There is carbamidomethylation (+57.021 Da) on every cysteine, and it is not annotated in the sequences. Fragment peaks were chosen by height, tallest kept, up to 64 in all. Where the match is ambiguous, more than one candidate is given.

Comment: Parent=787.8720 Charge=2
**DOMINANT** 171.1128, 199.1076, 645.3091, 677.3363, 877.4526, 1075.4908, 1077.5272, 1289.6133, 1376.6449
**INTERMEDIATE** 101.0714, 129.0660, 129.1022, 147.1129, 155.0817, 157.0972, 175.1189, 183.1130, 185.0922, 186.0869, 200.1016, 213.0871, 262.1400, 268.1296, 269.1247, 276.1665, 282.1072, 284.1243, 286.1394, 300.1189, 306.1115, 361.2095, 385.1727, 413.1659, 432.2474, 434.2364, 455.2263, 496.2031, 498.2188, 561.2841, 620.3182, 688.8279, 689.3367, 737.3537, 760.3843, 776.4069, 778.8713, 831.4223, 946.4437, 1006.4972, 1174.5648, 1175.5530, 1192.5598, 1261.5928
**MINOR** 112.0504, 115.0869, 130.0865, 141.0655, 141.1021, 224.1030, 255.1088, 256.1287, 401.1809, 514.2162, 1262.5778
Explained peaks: 175.1189 is y1, 276.1665 is y2, 434.2364 is y4, 620.3182 is y5, 677.3363 is y6, 776.4069 is y7, 877.4526 is y8, 1006.4972 is y9, 1077.5272 is y10, 1192.5598 is y11, 1289.6133 is y12, 645.3091 is y12++, 1376.6449 is y13, 688.8279 is y13++, 737.3537 is y14++, 199.1076 is b2, 286.1394 is b3, 498.2188 is b5, 268.1296 is b3-H2O, 171.1128 is a2, 778.8713 is prec-H2O++, 129.1022 is int(VG-CO), 157.0972 is int(VG), 185.0922 is int(PS), 213.0871 is int(PD), 282.1072 is int(SPD-H2O), 284.1243 is int(PDA), 300.1189 is int(SPD), 413.1659 is int(PDAE), 514.2162 is int(PDAET)
Putative IDs:
- TPSPDAETVGWGTTR, probability 0.99
Molecular formula: C67H103N19O25 | Calculated monoisotopic mass: 1573.7372 Da | Cleavages seen: 13 of 14 | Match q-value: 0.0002 | Protein: CBS domain-containing protein (D9Q98_010188, A0A9D4YWD0) | Residues: 41-55 | Precursor neutral mass: 1573.729 Da | Order not fixed by the main ion series: G12-T13

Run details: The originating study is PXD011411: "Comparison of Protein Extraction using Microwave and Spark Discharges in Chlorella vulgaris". Species of origin: Chlorella vulgaris. Recorded for this sample: material: whole cells; treatment: spark discharge; extract: pellet; time: directly processed. Digestion protease: trypsin. Instrument: Q Exactive; fragmentation: HCD.